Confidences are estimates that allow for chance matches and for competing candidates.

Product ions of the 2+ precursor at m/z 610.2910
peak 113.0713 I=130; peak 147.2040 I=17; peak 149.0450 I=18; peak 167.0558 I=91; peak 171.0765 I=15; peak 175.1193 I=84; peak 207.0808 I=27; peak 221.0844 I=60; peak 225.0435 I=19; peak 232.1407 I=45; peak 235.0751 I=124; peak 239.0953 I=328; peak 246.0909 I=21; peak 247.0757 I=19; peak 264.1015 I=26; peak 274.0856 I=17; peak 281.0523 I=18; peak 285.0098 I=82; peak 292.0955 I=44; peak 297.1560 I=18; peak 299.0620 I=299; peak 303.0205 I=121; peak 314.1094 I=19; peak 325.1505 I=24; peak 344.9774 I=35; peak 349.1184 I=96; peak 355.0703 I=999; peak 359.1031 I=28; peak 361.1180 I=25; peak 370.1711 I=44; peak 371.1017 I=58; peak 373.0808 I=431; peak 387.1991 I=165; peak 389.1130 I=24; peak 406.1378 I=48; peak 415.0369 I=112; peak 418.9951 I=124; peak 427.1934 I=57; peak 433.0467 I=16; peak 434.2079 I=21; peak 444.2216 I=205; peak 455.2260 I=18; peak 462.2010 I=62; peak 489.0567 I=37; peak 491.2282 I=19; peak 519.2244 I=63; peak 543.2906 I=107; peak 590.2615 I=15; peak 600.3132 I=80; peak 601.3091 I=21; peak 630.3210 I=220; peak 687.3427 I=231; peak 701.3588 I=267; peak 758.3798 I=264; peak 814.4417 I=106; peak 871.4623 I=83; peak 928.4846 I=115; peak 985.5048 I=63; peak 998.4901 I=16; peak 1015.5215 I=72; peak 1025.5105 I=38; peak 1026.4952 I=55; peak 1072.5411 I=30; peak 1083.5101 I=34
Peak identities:
175.1193: y1 +R
387.1991: y3 +PD
543.2906: y5 +GV
630.3210: y6 +S
701.3588: y7 +A
814.4417: y8 +L
928.4846: y9 +N
1015.5215: y10 +S
292.0955: b2 +[Carbamidomethyl]-M[Oxidation]S
406.1378: b3 +N
519.2244: b4 +L
590.2615: b5 +A
370.1711: y3-NH3
998.4901: y10-NH3
274.0856: b2-H2O
389.1130: b3-NH3
455.2260: b4-CH4SO
264.1015: a2
491.2282: a4
Likeliest peptide: [Carbamidomethyl]-M[Oxidation]SNLASGVPDR, 75%
Measured neutral mass: 1218.567 Da

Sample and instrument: Enzyme used for proteolysis: trypsin. Instrument and fragmentation method: Orbitrap Fusion Lumos, HCD.